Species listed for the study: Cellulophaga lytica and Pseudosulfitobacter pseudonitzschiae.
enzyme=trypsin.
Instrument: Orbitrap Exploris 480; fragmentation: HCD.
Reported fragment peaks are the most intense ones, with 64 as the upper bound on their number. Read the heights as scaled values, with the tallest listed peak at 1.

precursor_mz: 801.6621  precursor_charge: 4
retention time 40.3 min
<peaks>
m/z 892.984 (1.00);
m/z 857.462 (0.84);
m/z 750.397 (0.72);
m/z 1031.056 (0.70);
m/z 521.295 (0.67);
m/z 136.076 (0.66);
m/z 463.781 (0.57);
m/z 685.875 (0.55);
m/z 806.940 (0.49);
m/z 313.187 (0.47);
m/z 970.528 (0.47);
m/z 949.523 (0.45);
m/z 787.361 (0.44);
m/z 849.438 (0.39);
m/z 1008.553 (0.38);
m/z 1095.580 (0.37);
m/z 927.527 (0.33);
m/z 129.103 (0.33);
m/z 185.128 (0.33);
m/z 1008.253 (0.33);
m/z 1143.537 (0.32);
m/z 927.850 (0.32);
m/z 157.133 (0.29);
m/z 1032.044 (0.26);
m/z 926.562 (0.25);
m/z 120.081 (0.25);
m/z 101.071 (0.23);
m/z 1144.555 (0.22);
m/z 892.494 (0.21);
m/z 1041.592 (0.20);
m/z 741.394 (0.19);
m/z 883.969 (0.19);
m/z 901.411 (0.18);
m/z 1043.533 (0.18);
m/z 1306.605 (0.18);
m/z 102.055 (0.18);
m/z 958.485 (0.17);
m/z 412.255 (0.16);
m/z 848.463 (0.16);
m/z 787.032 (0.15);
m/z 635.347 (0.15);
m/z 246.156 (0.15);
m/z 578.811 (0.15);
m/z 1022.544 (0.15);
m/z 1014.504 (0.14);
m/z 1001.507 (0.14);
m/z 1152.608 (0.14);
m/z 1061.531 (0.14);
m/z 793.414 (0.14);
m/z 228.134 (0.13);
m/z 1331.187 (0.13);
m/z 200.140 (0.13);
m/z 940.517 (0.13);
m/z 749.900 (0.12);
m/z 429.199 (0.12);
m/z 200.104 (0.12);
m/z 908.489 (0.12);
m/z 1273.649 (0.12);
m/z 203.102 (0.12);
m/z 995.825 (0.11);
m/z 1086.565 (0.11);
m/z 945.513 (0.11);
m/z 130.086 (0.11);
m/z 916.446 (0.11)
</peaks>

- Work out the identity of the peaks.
  101.071	immonium Q
102.055	immonium E
136.076	immonium Y
157.133	a2
185.128	b2
200.104	internal AQ
200.140	internal QV-CO
228.134	internal QV
246.156	y2
313.187	b3
412.255	b4
463.781	y8(2+)
521.295	y9(2+)
578.811	y10(2+)
635.347	y11(2+)
685.875	y12(2+)
741.394	y13-H2O(2+)
750.397	y13(2+)
787.361	b7
806.940	y14(2+)
848.463	y15-H2O(2+)
857.462	y15(2+)
883.969	y16-H2O(2+)
892.984	y16(2+)
901.411	b8
926.562	y8
940.517	y17-H2O(2+)
949.523	y17(2+)
1014.504	b9
1022.544	y18-NH3(2+)
1031.056	y18(2+)
1041.592	y9
1086.565	y19-H2O(2+)
1095.580	y19(2+)
1143.537	b10
1306.605	b11
1331.187	y23(2+)

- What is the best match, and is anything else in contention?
  1) IAQVMEDNLEYLATLETIDN(+0.98)GKPIREAR (good)

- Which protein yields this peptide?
  Aldehyde Dehydrogenase (Celly_1449, F0RIE5, Cellulophaga lytica), residues 81 to 108.

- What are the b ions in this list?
  b2, b3, b4, b7, b8, b9, b10 and b11.

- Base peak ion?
  The annotation at m/z 892.984 is y16(2+), which stands for the last 16 residues (ATLETIDNGKPIREAR), charge 2+.

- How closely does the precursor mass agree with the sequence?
  The m/z should be 801.6618 in theory, so the error is +0.4 ppm.